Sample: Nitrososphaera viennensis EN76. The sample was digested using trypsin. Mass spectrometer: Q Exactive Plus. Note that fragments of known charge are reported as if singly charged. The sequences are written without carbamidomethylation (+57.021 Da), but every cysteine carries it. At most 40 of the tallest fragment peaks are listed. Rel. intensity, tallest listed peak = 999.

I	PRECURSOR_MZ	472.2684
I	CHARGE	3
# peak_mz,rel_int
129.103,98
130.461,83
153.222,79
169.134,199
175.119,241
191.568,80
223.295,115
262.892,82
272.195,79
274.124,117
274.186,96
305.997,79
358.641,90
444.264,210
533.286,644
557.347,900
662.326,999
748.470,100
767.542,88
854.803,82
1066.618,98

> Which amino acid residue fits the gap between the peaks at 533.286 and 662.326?
A difference of 129.040 is observed; it matches glutamate (E), residue mass 129.043.

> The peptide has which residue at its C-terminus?
R (arginine).

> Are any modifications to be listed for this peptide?
No, there is none to report.

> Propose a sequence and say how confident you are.
  KLAMIPVECVVR 99%

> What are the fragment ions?
y(1)+ (175.119) | y(2)+ (274.186) | b(4)+ (444.264) | y(4)+ (533.286) | b(5)+ (557.347) | y(5)+ (662.326)

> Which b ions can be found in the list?
b4 and b5.

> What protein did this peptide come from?
Phosphoribosylaminoimidazole-succinocarboxamide synthase (purC, A0A060HH76), residues 78 to 89.

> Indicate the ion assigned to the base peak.
Identity of m/z 662.326: y(5)+ - the last 5 residues (ECVVR), charge 1+.